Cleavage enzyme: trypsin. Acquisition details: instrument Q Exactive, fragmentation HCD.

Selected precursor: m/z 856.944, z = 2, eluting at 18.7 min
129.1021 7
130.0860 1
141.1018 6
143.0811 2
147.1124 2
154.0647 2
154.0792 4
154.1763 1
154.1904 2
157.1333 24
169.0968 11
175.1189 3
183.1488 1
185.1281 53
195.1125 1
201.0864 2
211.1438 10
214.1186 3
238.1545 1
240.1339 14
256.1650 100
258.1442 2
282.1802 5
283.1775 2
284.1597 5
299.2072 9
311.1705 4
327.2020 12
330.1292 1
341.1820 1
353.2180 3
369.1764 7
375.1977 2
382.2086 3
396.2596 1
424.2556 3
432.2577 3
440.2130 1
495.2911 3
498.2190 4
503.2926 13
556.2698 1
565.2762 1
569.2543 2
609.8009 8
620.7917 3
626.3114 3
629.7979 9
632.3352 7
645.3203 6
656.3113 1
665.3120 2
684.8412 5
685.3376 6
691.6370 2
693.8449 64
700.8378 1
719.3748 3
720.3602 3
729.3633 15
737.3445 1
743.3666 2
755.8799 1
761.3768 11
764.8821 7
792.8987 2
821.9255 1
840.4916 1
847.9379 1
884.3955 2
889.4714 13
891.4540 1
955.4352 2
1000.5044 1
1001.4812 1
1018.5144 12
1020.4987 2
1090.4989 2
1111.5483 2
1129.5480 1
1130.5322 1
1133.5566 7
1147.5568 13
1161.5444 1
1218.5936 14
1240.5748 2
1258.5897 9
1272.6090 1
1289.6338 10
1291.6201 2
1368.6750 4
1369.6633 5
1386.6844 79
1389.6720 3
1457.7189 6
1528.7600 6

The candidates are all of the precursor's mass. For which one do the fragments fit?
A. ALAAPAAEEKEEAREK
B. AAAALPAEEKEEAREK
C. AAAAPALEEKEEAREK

Answer: A
Ion matches (b and y): 24 for A, 14 for B and 12 for C.

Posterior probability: 99%
Interpreted peaks:
y1: 147.1124
y3: 432.2577
y4: 503.2926
y5: 632.3352
y6: 761.3768
y7: 889.4714
y8: 1018.5144
y9: 1147.5568
y10: 1218.5936
y10++: 609.8009
y11: 1289.6338
y11++: 645.3203
y12: 1386.6844
y12++: 693.8449
y13: 1457.7189
y13++: 729.3633
y14: 1528.7600
y14++: 764.8821
b2: 185.1281
b3: 256.1650
b4: 327.2020
b5: 424.2556
b6: 495.2911
b14++: 719.3748
y1-H2O: 129.1021
y1-NH3: 130.0860
y2-H2O: 258.1442
y6-H2O: 743.3666
y8-H2O: 1000.5044
y8-NH3: 1001.4812
y9-H2O: 1129.5480
y9-NH3: 1130.5322
y9-H2O++: 565.2762
y11-NH3: 1272.6090
y12-H2O: 1368.6750
y12-NH3: 1369.6633
y12-H2O++: 684.8412
y12-NH3++: 685.3376
y13-H2O++: 720.3602
y14-H2O++: 755.8799
b3-H2O: 238.1545
a2: 157.1333
a4: 299.2072
a5: 396.2596
p-H2O++: 847.9379
internal AP-CO: 141.1018
internal AA: 143.0811
internal AP: 169.0968
internal AE: 201.0864
internal AAP: 240.1339
internal AAPA: 311.1705
internal AEE: 330.1292
internal LAAP: 353.2180
internal PAAE: 369.1764
internal PAAEE: 498.2190
internal PAAEEK: 626.3114